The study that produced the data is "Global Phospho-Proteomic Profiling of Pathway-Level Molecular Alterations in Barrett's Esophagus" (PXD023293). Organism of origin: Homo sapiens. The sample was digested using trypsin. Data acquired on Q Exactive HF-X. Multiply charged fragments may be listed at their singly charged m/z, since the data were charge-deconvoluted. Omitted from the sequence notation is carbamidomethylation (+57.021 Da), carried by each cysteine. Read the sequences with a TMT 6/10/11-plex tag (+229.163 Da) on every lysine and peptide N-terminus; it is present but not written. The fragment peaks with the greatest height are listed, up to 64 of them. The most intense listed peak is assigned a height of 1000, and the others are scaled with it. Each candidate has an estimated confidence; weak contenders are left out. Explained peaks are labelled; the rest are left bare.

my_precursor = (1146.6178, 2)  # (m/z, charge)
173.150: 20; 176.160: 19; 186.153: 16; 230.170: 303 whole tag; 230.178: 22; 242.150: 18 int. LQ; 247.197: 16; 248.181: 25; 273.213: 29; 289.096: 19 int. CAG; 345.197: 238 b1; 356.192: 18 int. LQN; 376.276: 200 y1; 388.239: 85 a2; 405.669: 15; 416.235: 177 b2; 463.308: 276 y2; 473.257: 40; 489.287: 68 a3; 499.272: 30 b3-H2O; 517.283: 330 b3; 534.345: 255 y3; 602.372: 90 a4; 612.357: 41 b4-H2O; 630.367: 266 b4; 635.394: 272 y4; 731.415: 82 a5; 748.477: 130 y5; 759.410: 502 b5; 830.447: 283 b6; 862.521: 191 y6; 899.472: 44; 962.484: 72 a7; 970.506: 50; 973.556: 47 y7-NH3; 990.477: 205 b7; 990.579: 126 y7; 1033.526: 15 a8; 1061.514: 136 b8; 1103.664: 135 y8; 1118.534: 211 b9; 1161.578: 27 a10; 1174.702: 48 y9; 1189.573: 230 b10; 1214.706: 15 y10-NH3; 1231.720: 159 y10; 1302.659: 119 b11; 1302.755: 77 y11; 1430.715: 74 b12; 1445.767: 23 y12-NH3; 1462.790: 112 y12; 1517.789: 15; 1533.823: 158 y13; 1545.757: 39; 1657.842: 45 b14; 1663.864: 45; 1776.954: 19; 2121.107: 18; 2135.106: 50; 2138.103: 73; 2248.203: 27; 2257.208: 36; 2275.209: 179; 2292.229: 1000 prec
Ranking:
1. DATLEACAGALQNLTASK (very high)
Modifications: only the fixed ones
Chemical formula: C91[13C]8H168N24[15N]2O33S
Calculated monoisotopic mass: 2291.2197 Da
Bond coverage: 17 of 17
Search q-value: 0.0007
Residues the ladder does not order: none